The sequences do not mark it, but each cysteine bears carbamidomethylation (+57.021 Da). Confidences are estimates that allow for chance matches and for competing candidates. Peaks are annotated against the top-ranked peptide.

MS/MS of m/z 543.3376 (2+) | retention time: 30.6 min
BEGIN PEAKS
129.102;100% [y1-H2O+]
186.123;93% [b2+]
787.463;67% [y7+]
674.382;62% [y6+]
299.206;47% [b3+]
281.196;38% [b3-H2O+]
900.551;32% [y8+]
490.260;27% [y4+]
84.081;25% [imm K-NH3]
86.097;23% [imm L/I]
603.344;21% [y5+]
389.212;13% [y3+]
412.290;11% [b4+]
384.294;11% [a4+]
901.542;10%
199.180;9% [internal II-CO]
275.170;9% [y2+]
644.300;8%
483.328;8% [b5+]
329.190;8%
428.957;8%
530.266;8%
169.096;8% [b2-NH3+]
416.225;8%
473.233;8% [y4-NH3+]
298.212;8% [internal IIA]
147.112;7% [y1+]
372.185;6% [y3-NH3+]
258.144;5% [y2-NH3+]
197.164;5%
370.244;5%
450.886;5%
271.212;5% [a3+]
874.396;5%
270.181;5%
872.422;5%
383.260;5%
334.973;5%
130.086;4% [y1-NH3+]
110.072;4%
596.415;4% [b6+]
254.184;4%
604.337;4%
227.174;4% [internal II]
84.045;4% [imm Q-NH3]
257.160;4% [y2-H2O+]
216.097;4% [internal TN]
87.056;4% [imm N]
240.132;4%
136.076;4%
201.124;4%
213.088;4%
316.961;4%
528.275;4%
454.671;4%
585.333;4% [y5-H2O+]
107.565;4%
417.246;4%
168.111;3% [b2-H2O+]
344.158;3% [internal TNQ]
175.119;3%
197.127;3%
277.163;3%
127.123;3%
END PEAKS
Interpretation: GKIIAITNQK
Estimated probability: 99%
Theoretical neutral mass: 1084.6604 Da
Precursor error: +0.2 ppm
Matched intensity: 82%
Bonds covered: 8 of 9
Protein: AAA domain-containing protein (BATR1942_18565, A0ABN3ZGC7)
Location: 2-11
Organism: Bacillus atrophaeus
Precursor neutral mass: 1084.661 Da
Stretches of unproven order: G1-K2
Further peaks fit a co-eluting peptide: VKNSQMADLNNSPGR (3+, m/z 544.27): 175.119 [y1+] | 329.190 [y3+] | 416.225 [y4+] | 530.266 [y5+] | 872.422 [y8+]

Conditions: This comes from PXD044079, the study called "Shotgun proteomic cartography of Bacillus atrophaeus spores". Taxonomy: Bacillus atrophaeus ATCC 9372. Sample conditions: strain: ATCC 9372; material: spores; extract: SDS-PAGE single band, trypsin digest. Protein digestion was performed with trypsin. The measurements were made on Q Exactive HF.